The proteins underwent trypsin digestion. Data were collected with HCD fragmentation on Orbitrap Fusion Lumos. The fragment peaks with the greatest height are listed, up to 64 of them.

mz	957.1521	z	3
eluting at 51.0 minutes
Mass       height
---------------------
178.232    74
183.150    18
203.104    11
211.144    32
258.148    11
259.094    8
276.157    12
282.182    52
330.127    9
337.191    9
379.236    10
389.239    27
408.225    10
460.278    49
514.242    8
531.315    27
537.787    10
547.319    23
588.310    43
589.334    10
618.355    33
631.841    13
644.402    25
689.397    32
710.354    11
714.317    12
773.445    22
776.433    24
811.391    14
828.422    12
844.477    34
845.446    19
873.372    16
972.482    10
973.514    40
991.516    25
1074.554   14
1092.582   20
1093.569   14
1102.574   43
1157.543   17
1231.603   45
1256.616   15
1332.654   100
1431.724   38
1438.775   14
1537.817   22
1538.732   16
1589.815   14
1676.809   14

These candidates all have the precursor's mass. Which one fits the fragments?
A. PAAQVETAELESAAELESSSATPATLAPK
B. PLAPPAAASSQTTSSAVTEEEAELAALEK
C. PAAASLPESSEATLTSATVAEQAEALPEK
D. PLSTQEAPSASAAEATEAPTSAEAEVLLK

B, namely PLAPPAAASSQTTSSAVTEEEAELAALEK.

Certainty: 99%
Interpreted peaks: 183.15 -> a2 | 203.10 -> int(TT) | 211.14 -> b2 | 258.15 -> y2-H2O | 259.09 -> int(EE) | 276.16 -> y2 | 282.18 -> b3 | 330.13 -> int(EEA) | 379.24 -> b4 | 389.24 -> y3 | 408.23 -> int(PPAAA) | 460.28 -> y4 | 531.32 -> y5 | 547.32 -> b6 | 618.36 -> b7 | 644.40 -> y6 | 689.40 -> b8 | 773.45 -> y7 | 776.43 -> b9 | 844.48 -> y8 | 845.45 -> b10-H2O | 973.51 -> y9 | 991.52 -> b11 | 1074.55 -> b12-H2O | 1092.58 -> b12 | 1102.57 -> y10 | 1231.60 -> y11 | 1332.65 -> y12 | 1431.72 -> y13 | 1589.82 -> y15 | 1676.81 -> y16